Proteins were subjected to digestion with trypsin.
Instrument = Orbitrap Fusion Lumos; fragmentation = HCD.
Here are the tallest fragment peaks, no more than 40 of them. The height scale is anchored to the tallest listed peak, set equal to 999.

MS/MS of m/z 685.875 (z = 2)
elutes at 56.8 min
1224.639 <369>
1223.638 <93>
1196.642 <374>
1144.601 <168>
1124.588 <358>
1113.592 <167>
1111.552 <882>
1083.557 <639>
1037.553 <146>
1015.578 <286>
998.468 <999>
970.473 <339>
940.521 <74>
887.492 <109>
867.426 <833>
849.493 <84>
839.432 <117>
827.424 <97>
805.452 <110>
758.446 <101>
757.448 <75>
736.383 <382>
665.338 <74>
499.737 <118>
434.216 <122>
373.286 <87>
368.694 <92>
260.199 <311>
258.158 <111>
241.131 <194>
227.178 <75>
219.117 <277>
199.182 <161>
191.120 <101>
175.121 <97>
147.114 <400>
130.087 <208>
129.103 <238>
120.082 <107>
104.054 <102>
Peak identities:
147.114,y1 +K
260.199,y2 +L
373.286,y3 +L
1113.592,y9
258.158,b2 +TR
736.383,b6
368.694,b6++
867.426,b7 +M
434.216,b7++
998.468,b8 +M
499.737,b8++
1111.552,b9 +L
1224.639,b10 +L
129.103,y1-H2O
130.087,y1-NH3
241.131,b2-NH3
839.432,a7
970.473,a8
1083.557,a9
1196.642,a10
199.182,internal-LL-CO
227.178,internal-LL
104.054,M immonium
120.082,F immonium
Suggested sequence: TRPFYAMMLLK (confidence 99%)
Monoisotopic mass: 1369.7250 Da
Backbone bonds with an ion: 6 of 10
Neutral mass: 1369.735 Da